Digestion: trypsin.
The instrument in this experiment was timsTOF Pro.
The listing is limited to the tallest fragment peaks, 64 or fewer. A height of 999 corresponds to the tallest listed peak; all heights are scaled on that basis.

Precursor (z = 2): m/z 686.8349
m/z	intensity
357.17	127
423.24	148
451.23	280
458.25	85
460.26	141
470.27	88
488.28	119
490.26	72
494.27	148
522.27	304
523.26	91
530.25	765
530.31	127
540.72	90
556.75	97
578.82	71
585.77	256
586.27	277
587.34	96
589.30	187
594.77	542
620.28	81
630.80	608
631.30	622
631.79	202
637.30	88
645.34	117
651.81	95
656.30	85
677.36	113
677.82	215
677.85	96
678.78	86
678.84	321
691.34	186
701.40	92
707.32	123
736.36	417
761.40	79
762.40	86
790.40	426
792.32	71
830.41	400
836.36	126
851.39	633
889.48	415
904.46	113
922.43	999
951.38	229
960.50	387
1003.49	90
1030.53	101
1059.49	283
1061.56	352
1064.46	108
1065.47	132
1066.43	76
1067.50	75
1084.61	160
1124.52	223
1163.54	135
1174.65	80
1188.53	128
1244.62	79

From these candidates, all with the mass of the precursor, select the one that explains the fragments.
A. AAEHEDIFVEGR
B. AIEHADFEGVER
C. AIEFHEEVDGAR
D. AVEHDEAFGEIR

Answer: B
Number of matched b and y ions: 1 for A, 12 for B, 4 for C and 0 for D.

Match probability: 99%
Peak labels:
  460.26 y4
  589.30 y5
  736.36 y6
  851.39 y7
  922.43 y8
  1059.49 y9
  530.25 y9^2
  1188.53 y10
  594.77 y10^2
  451.23 b4
  522.27 b5
  637.30 b6
  585.77 y10-H2O^2
  423.24 a4
  677.82 p-H2O^2
  586.27 y10-H2O^2 M+1